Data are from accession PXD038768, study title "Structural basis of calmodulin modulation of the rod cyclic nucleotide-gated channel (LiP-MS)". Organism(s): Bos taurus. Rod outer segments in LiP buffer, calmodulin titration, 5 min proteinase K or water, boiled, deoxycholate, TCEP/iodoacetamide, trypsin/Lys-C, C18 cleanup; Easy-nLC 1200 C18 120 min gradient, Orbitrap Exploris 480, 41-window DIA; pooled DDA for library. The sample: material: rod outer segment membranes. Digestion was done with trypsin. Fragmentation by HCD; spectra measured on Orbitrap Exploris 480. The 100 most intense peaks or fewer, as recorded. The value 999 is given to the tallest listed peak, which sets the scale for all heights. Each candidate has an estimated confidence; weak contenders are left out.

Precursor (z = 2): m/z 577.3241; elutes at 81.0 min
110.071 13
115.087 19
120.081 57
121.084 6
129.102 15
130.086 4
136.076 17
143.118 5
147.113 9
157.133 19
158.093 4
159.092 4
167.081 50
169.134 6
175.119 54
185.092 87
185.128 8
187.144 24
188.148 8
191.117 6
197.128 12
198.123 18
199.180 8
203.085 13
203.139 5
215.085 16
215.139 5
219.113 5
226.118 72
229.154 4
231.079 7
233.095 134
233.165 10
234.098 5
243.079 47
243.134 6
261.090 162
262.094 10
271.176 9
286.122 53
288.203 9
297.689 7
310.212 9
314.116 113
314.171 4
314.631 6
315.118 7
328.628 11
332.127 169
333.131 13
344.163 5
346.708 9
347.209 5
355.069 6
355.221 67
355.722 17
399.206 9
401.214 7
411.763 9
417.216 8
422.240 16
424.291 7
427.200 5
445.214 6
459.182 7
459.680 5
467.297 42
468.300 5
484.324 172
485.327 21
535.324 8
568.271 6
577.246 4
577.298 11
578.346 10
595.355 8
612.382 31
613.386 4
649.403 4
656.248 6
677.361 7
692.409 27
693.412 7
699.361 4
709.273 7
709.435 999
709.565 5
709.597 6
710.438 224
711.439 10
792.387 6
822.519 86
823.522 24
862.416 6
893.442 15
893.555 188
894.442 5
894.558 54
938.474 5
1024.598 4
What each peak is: 175.119 [y1+]; 288.203 [y2+]; 484.324 [y4+]; 612.382 [y5+]; 709.435 [y6+]; 355.221 [y6++]; 822.519 [y7+]; 411.763 [y7++]; 893.555 [y8+]; 1024.598 [y9+]; 261.090 [b2+]; 332.127 [b3+]; 445.214 [b4+]; 158.093 [y1-NH3+]; 271.176 [y2-NH3+]; 467.297 [y4-NH3+]; 595.355 [y5-NH3+]; 692.409 [y6-NH3+]; 346.708 [y6-NH3++]; 243.079 [b2-H2O+]; 314.116 [b3-H2O+]; 427.200 [b4-H2O+]; 233.095 [a2+]; 417.216 [a4+]; 157.133 [AL-CO internal]; 169.134 [PV-CO internal]; 185.128 [AL internal]; 197.128 [PV internal]; 198.123 [PQ-CO internal]; 203.085 [MA internal]; 226.118 [PQ internal]; 310.212 [PVI internal]; 422.240 [PQPV internal]; 535.324 [PQPVI internal]; 234.098 [a2+ 13C]; 262.094 [b2+ 13C]; 315.118 [b3-H2O+ 13C]; 333.131 [b3+ 13C]; 347.209 [y6-NH3++ 13C]; 355.722 [y6++ 13C]; 468.300 [y4-NH3+ 13C]; 485.327 [y4+ 13C]; 613.386 [y5+ 13C]; 693.412 [y6-NH3+ 13C]; 710.438 [y6+ 13C]; 711.439 [y6+ 13C2]; 823.522 [y7+ 13C]; 894.558 [y8+ 13C]
Call: EMALPQPVIR
Estimated confidence: 99%
PTMs: none; Chemical formula: C51H88N14O14S; Monoisotopic mass: 1152.6325 Da; Precursor mass error: +1.0 ppm; Explained intensity: 82%; Cleavage: one end was not made by the enzyme; Order not shown by the fragments: P7-V8